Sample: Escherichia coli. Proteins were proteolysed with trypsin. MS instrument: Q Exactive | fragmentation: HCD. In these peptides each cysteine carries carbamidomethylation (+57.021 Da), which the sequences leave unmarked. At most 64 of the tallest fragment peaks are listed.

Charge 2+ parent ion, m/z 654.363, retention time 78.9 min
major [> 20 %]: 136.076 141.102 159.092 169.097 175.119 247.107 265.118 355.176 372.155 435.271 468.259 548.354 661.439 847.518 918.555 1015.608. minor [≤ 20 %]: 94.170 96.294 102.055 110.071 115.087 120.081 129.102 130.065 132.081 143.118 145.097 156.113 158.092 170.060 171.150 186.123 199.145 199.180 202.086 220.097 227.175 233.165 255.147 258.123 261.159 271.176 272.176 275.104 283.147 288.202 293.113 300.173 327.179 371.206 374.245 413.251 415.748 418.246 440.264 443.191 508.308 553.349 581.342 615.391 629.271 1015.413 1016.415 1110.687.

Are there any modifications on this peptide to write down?
No.

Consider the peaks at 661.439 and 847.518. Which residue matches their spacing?
The step is 186.079; tryptophan (W) has residue mass 186.079 and matches it.

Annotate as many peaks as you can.
175.119 → y1 +R
288.202 → y2 +L
435.271 → y3 +F
548.354 → y4 +I
661.439 → y5 +L
847.518 → y6 +W
918.555 → y7 +A
1015.608 → y8 +P
508.308 → y8(2+)
293.113 → b2 +EY
158.092 → y1-NH3
271.176 → y2-NH3
418.246 → y3-NH3
415.748 → y6-NH3(2+)
275.104 → b2-H2O
372.155 → b3-H2O
443.191 → b4-H2O
629.271 → b5-H2O
102.055 → a1
265.118 → a2
141.102 → int(PA-CO)
169.097 → int(PA)
199.180 → int(LI-CO)
227.175 → int(LI)
233.165 → int(IF-CO)
258.123 → int(AW)
261.159 → int(IF)
272.176 → int(WL-CO)
300.173 → int(WL)
355.176 → int(PAW)
371.206 → int(AWL)
374.245 → int(LIF)
413.251 → int(WLI)
468.259 → int(PAWL)
581.342 → int(PAWLI)
120.081 → immonium F
136.076 → immonium Y
159.092 → immonium W

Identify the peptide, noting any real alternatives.
EYPAWLIFLR
Reliability: near certain, 99%

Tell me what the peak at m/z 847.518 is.
Peak at m/z 847.518, assigned y6: the last 6 residues (WLIFLR), charge 1+.

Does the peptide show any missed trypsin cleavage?
The peptide contains none.

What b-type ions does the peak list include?
b2.

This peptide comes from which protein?
Uncharacterized protein YbfA (ybfA, P0AAU3), residues 6 to 15.